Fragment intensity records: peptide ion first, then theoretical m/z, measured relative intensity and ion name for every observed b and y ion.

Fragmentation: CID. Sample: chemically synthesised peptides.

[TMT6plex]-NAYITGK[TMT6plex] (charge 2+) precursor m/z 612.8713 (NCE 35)
344.213:5000 b1+
376.276:1600 y1+
415.250:5698 b2+
433.297:4199 y2+
534.345:10000 y3+
578.314:8999 b3+
647.429:7300 y4+
691.398:5498 b4+
792.445:2300 b5+
810.492:7202 y5+
849.467:700 b6+
881.529:4600 y6+

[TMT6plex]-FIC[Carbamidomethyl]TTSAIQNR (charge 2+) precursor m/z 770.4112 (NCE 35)
289.162:1300 y2+
301.174:400 y5++
344.690:200 y6++
377.239:6499 b1+
395.214:300 y7++
417.220:1700 y3+
445.738:400 y8++
490.323:3999 b2+
525.753:200 y9++
530.305:1200 y4+
582.296:400 y10++
601.342:2500 y5+
650.353:3601 b3+
688.374:2400 y6+
751.401:2400 b4+
789.421:2300 y7+
852.449:1700 b5+
890.469:3101 y8+
939.481:2500 b6+
1010.518:3701 b7+
1050.500:10000 y9+
1123.602:3799 b8+
1163.584:6699 y10+
1251.661:3501 b9+
1365.703:2500 b10+

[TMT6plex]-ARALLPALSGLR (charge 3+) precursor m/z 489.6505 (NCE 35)
175.119:1400 y1+
229.158:1400 b2++
264.676:900 b3++
273.174:100 y5++
301.207:200 b1+
321.218:2100 b4++
345.224:800 y3+
357.219:3799 y7++
377.760:3501 b5++
413.761:300 y8++
426.287:1899 b6++
432.257:3000 y4+
457.308:200 b2+
461.805:4900 b7++
505.821:100 y10++
518.347:3301 b8++
528.346:300 b3+
545.341:3601 y5+
561.863:2600 b9++
583.872:200 y11++
590.374:10000 b10++
616.378:3000 y6+
641.430:900 b4+
646.916:3999 b11++
713.430:9502 y7+
754.514:2200 b5+
826.515:600 y8+
922.604:500 b7+
939.599:300 y9+
1010.636:400 y10+
1035.688:100 b8+
1179.741:300 b10+

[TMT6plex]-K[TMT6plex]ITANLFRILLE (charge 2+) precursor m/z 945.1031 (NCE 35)
550.366:1489 b6++
587.428:2128 b1+
623.900:1277 b7++
643.414:425 y5+
700.512:1277 b2+
701.950:4893 b8++
758.492:2979 b9++
790.482:638 y6+
801.560:2554 b3+
815.034:8936 b10++
871.576:10000 b11++
872.597:638 b4+
903.566:425 y7+
986.640:851 b5+
1017.609:425 y8+
1088.646:638 y9+
1099.724:638 b6+
1189.694:1489 y10+
1246.792:638 b7+
1302.778:2340 y11+

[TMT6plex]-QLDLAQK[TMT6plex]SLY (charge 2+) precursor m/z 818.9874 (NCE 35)
358.229:1801 b1+
471.313:1200 b2+
586.340:10000 b3+
628.392:4099 b7++
671.908:6802 b8++
699.424:1600 b4+
728.450:7900 b9++
739.455:1700 y4+
770.461:1600 b5+
867.514:1300 y5+
898.520:1300 b6+
938.551:2000 y6+
1051.635:8301 y7+
1166.662:1899 y8+
1279.746:2000 y9+

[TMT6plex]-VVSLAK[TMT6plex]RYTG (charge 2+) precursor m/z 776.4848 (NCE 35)
329.239:6201 b1+
427.258:300 y5++
428.307:3701 b2+
462.777:200 y6++
496.251:1400 y4+
515.339:3101 b3+
519.319:400 y7++
528.863:1400 b6++
562.835:1100 y8++
606.913:8301 b7++
612.369:2300 y9++
628.423:2100 b4+
688.445:5400 b8++
699.460:4600 b5+
738.969:5098 b9++
853.509:1899 y5+
924.546:4700 y6+
1037.630:2700 y7+
1056.718:1300 b6+
1124.662:7900 y8+
1223.731:10000 y9+
1375.883:100 b8+

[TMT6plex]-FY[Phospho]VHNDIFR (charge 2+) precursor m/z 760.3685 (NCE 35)
322.187:1100 y2+
332.674:200 y5++
377.239:2100 b1+
401.204:200 y6++
428.701:500 b4++
435.271:9702 y3+
485.723:700 b5++
543.236:5400 b6++
550.298:2100 y4+
572.253:400 y8++
599.778:3000 b7++
620.268:1899 b2+
664.341:2600 y5+
673.313:2200 b8++
719.337:7002 b3+
801.400:2600 y6+
856.396:2200 b4+
900.469:1500 y7+
970.439:2600 b5+
1085.465:10000 b6+
1143.498:3101 y8+
1198.550:1300 b7+
1345.618:2200 b8+